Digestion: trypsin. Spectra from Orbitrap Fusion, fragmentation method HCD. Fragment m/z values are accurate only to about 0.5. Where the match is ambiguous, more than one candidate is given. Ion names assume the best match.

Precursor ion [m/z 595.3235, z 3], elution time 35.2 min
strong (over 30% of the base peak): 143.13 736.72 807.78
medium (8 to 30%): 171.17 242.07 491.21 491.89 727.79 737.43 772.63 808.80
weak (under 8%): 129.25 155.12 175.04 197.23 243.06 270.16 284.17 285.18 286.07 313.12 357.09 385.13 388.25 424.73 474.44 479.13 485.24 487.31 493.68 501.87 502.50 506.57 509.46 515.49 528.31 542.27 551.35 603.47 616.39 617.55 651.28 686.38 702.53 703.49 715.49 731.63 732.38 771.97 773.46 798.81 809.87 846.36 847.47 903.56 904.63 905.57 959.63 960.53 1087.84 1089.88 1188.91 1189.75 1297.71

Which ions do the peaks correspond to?
175.04 → y1 +R
487.31 → y4 +LAK
616.39 → y5 +E
846.36 → y7 +DD
959.63 → y8 +I
736.72 → y13++
491.21 → y13+++
771.97 → y14++ +A
807.78 → y15++ +A
171.17 → b2 +AV
242.07 → b3 +A
313.12 → b4 +A
1297.71 → b13
143.13 → a2
727.79 → y13-H2O++ or y13-NH3++
960.53 → y8 iso1

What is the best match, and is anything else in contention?
1) AVAAPGETKIDDELAKR: 99%

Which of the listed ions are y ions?
y1, y4, y5, y7, y8, y13, y14 and y15.

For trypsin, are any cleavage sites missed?
2, namely after K9 and K16.